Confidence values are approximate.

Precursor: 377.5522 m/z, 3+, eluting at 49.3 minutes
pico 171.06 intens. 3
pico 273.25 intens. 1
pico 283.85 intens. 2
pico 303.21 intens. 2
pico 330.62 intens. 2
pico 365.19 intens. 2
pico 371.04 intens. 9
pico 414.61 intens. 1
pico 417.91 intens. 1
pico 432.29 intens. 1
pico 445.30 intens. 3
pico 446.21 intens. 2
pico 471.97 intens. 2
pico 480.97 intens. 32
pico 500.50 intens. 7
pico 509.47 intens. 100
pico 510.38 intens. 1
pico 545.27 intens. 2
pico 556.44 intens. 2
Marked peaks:
y3 +GVK: 303.21
y6^2+ +DLE: 330.62
y8^2+ +TK: 445.30
y9^2+ +A: 480.97
y10^2+ +G: 509.47
b2 +IG: 171.06
y10-H2O^2+: 500.50
Candidate: IGATKDLEGVK
How sure: 0.99
PTMs: none
Molecular formula: C49H87N13O17
Calculated mass: 1129.6343 Da
Matched intensity: 85%
Backbone bonds with an ion: 5 of 10
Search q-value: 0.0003
Organism: Pisum sativum
Measured neutral mass: 1129.635 Da
Order not fixed by the main ion series: T4-K5, D6-E8, G9-K11

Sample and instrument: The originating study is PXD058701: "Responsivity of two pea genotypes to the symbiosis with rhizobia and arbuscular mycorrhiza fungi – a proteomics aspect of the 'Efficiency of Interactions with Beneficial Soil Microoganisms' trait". Origin (species): Lathyrus oleraceus. Sample conditions: strain: k-3358 (low responsive); material: root; treatment: non-inoculated control; time: 4 weeks growth; medium: non-sterile soil. The sample was digested using trypsin. The mass spectrometer used was LTQ Orbitrap, with CID as the fragmentation method. Expect fragment mass errors of up to 0.5 m/z.